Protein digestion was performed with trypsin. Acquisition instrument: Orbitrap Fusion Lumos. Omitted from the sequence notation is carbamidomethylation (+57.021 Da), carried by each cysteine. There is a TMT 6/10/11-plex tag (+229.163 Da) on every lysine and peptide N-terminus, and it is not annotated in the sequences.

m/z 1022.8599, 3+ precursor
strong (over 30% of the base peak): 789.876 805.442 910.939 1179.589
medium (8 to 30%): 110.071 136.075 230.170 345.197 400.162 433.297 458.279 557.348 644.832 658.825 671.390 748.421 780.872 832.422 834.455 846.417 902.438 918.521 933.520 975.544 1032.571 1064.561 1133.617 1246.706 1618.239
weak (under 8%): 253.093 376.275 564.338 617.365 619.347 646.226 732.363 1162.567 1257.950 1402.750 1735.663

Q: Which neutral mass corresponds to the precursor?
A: 3065.558 Da, found by subtracting 1.00728 from the m/z and multiplying the difference by 3.

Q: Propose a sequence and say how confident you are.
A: DIVNYVMDHFDIEITGGLGPSMGK, high, 99%

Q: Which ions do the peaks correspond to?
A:
m/z 376.275: y1
m/z 433.297: y2
m/z 564.338: y3
m/z 748.421: y5
m/z 805.442: y6
m/z 918.521: y7
m/z 975.544: y8
m/z 1032.571: y9
m/z 1133.617: y10
m/z 1246.706: y11
m/z 345.197: b1
m/z 458.279: b2
m/z 557.348: b3
m/z 671.390: b4
m/z 834.455: b5
m/z 933.520: b6
m/z 1064.561: b7
m/z 1179.589: b8
m/z 658.825: b9²⁺
m/z 732.363: b10²⁺
m/z 789.876: b11²⁺
m/z 846.417: b12²⁺
m/z 910.939: b13²⁺
m/z 1162.567: b8-NH3
m/z 780.872: b11-H2O²⁺
m/z 253.093: internal DH
m/z 400.162: internal DHF
m/z 110.071: imm(H)
m/z 136.075: imm(Y)
m/z 230.170: tag ion

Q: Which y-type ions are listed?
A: y1, y2, y3, y5, y6, y7, y8, y9, y10 and y11.

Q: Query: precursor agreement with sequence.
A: Calculated m/z 1022.8609 implies an error of -0.9 ppm.

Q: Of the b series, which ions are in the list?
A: b1, b2, b3, b4, b5, b6, b7, b8, b9, b10, b11, b12 and b13.